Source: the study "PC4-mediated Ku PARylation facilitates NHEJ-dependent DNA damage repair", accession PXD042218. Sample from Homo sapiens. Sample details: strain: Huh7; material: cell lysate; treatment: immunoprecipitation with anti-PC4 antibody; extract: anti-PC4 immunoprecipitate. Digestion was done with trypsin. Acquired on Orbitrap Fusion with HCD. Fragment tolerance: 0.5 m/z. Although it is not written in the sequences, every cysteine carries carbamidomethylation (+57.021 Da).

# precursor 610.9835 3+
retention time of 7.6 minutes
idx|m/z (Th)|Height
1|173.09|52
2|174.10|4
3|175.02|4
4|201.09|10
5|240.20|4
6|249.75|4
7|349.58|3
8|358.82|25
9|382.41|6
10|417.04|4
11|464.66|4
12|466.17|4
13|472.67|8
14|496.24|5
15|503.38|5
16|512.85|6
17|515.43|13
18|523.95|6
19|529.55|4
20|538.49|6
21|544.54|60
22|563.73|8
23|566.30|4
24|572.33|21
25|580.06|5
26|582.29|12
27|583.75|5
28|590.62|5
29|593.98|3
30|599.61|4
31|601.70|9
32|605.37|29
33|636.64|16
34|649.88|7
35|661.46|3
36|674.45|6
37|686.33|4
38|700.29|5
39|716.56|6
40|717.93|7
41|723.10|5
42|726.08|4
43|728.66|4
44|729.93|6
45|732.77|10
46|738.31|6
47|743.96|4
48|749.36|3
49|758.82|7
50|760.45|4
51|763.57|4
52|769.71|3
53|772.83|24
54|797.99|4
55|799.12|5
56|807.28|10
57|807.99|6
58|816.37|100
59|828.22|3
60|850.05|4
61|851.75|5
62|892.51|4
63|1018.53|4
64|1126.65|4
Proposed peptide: SISGSKKPTNDSNPSRR, almost certain
Mods: none
Molecular formula: C73H127N27O28
Calculated mass: 1829.9344 Da
Error: -3.1 ppm
Backbone bonds with an ion: 10 of 16
Species: Homo sapiens
Order not shown by the fragments: S5-K6, T9-D11, P14-R17
Fragment ions: y4 (515.43); y6 +SN (716.56); y6 2+ (358.82); y9 2+ +TND (523.95); y10 2+ +P (572.33); y11 2+ +K (636.64); y13 2+ +SK (743.96); y14 2+ +G (772.83); y15 2+ +S (816.37); y15 3+ (544.54); y16 3+ +I (582.29); b2 +SI (201.09); b12 2+ (601.70); y15-H2O 2+ (807.28); a2 (173.09); precursor-H2O 3+ (605.37)